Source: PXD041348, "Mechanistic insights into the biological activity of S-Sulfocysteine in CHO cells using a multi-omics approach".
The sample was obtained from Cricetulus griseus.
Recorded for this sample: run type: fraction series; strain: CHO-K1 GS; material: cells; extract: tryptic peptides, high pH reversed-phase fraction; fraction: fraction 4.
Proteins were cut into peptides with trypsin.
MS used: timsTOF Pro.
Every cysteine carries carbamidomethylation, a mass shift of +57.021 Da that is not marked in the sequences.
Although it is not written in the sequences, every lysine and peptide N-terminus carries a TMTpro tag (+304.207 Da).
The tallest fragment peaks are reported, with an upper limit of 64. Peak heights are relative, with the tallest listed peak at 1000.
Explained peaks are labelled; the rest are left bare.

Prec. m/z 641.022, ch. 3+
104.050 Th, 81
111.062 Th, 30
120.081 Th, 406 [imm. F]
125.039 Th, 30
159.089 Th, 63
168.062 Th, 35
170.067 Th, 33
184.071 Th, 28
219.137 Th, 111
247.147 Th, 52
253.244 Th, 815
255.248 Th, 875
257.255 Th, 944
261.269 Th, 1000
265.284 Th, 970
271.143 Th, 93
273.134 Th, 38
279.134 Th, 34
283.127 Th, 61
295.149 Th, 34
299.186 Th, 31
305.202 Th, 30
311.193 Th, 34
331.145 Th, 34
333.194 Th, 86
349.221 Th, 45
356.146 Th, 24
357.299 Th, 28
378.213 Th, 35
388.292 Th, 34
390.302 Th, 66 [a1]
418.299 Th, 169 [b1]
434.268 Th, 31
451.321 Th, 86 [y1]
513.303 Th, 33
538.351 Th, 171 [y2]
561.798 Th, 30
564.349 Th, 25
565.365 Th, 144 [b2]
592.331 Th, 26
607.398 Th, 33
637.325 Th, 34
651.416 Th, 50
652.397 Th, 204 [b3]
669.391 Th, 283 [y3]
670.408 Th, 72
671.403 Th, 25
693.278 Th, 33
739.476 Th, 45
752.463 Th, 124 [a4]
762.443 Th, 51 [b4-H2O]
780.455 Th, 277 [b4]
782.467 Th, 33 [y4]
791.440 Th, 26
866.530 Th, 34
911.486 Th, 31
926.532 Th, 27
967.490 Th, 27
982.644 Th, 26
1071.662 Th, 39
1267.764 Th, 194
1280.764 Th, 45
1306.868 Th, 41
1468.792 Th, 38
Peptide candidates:
- IFSQMNNIMSK (prob. 99%)
Calculated monoisotopic mass: 1920.0458 Da
Intensity explained: 23%
Source protein: Dual E2 ubiquitin-conjugating enzyme/E3 ubiquitin-protein ligase BIRC6 (Birc6, A0A9J7GBH6)
Protein positions: 656-666
Observed mass: 1920.044 Da